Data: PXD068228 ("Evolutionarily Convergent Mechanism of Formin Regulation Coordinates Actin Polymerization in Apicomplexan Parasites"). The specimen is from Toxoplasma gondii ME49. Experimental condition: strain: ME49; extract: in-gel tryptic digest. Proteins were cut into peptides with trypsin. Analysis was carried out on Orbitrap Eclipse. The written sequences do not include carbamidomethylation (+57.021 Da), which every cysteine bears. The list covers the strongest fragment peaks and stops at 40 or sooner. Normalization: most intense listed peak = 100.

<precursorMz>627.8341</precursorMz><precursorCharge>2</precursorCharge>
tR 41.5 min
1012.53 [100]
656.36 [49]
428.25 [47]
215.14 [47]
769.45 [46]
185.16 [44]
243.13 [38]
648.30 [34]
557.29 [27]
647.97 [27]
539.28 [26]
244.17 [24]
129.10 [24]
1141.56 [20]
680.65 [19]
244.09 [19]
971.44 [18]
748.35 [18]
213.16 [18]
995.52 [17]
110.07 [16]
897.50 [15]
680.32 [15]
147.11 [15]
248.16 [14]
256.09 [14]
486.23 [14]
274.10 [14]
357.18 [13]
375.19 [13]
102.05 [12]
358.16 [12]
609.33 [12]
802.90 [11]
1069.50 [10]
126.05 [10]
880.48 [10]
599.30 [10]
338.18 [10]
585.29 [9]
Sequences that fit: {"LEDQLVEPSPK": "99%"}
Formula: C55H91N13O20 | Theoretical neutral mass: 1253.6503 Da | Explained intensity: 71% | Bonds covered: 9 of 10 | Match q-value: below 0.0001 | Source protein: Uncharacterized protein (TGME49_268260, S8F0U0) | Species: Toxoplasma gondii | Residues whose order the peaks leave open: P8-S9
Ion assignments:
ion	m/z
imm E	102.05
y1-H2O	129.10
y1	147.11
int. LV-CO	185.16
int. LV	213.16
a2	215.14
b2	243.13
int. DQ	244.09
y2	244.17
int. DQL	357.18
b3	358.16
y4	428.25
b4	486.23
y5-H2O	539.28
y5	557.29
b5	599.30
y6	656.36
y7	769.45
y8-NH3	880.48
y8	897.50
y9-NH3	995.52
y9	1012.53
y10	1141.56